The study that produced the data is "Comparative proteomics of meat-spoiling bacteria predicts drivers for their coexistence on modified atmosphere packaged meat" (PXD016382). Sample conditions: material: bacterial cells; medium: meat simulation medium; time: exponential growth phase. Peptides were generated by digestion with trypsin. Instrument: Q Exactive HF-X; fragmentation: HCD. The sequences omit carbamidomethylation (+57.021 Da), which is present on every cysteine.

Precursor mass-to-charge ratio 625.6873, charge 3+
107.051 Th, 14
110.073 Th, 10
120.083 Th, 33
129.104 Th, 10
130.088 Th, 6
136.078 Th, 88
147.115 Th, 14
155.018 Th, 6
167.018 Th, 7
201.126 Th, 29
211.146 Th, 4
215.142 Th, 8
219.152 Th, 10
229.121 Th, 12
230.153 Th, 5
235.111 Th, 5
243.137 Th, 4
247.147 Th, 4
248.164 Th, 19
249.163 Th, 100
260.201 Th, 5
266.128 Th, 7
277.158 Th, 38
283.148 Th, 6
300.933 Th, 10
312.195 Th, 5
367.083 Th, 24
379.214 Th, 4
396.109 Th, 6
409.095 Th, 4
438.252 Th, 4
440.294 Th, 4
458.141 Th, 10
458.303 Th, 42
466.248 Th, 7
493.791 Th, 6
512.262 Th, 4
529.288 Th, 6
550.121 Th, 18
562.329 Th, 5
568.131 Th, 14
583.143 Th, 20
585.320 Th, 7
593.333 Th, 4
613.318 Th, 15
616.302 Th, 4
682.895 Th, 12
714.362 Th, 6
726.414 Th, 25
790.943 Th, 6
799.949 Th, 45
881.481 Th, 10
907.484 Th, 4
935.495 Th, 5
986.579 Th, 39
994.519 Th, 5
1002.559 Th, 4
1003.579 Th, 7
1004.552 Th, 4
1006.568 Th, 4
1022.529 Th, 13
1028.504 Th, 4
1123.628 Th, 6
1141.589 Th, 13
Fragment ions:
y1 +K	147.115
y2 +T	248.164
y4 +PL	458.303
y9	986.579
y9(2+)	493.791
y10(2+) +H	562.329
y13(2+) +IGA	682.895
y14(2+) +S	726.414
y15(2+) +F	799.949
y16(2+) +Y	881.481
b2 +LY	277.158
y1-18	129.104
y1-17	130.088
y2-18	230.153
y4-18	440.294
y15-18(2+)	790.943
a2	249.163
int SI	201.126
int IP	211.146
int LT	215.142
int FS	235.111
int GAH	266.128
int PLT	312.195
int IGAH	379.214
imm(H)	110.073
imm(F)	120.083
imm(Y)	136.078
Possible peptides:
- LYFSIGAHPGFNIPLTK (prob. 99%)
Chemical formula: C91H135N21O22
Calculated mass: 1874.0091 Da
Error: +16.5 ppm
Cleavages seen: 9 of 16
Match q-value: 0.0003
Species: Carnobacterium maltaromaticum
Neutral mass: 1874.040 Da